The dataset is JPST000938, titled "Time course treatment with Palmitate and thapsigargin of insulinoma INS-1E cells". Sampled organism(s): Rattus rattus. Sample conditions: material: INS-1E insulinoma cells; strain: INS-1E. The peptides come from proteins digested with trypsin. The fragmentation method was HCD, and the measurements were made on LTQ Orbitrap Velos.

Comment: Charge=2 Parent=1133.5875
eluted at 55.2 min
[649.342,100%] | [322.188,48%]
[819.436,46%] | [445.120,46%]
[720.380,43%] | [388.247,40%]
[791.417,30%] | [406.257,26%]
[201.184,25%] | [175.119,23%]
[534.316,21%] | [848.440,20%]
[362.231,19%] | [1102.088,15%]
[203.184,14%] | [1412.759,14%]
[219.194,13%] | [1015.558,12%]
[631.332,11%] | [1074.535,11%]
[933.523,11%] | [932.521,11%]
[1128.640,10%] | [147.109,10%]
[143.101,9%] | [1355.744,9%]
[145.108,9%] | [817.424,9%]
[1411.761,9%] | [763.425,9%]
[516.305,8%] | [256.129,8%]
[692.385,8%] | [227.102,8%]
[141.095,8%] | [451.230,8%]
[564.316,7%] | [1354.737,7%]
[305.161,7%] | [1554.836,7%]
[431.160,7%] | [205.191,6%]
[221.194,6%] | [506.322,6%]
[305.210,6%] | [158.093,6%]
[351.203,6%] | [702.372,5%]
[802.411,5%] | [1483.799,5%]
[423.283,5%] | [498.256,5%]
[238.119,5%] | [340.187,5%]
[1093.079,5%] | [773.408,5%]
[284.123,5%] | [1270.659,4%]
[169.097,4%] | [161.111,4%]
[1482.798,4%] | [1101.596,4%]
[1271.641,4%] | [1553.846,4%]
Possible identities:
1. [+304.2054]-TQDAAGPELM[+15.9949]LPASIEFR 99%
Elemental formula: C92[13C]7H160N25[15N]O32S
Precursor error: -0.6 ppm
Bonds covered: 13 of 17
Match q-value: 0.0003
Order taken from the database: P7-E8, L9-M10, P12-S14
Assignments:
  175.119 y1 +R
  322.188 y2 +F
  451.230 y3 +E
  564.316 y4 +I
  819.436 y7 +PAS
  932.521 y8 +L
  406.257 b1 +[+304.2054]-T
  534.316 b2 +Q
  649.342 b3 +D
  720.380 b4 +A
  791.417 b5 +A
  848.440 b6 +G
  1074.535 b8 +PE
  158.093 y1-NH3
  305.161 y2-NH3
  802.411 y7-NH3
  1015.558 y9-CH4SO
  1128.640 y10-CH4SO
  1354.737 y12-CH4SO
  1411.761 y13-CH4SO
  1482.798 y14-CH4SO
  1553.846 y15-CH4SO
  516.305 b2-H2O
  631.332 b3-H2O
  702.372 b4-H2O
  773.408 b5-H2O
  1270.659 b10-CH4SO
  506.322 a2
  692.385 a4
  763.425 a5
  1101.596 prec-CH4SO++
  169.097 int(PA)
  227.102 int(PE)
  238.119 int(PAS-H2O)
  256.129 int(PAS)
  284.123 int(GPE)
  340.187 int(PEL)
  498.256 int(PASIE)
  305.210 cleaved tag
  933.523 y8 M+1
  1271.641 b10-CH4SO M+1
  1355.744 y12-CH4SO M+1
  1412.759 y13-CH4SO M+1
  1483.799 y14-CH4SO M+1
  1554.836 y15-CH4SO M+1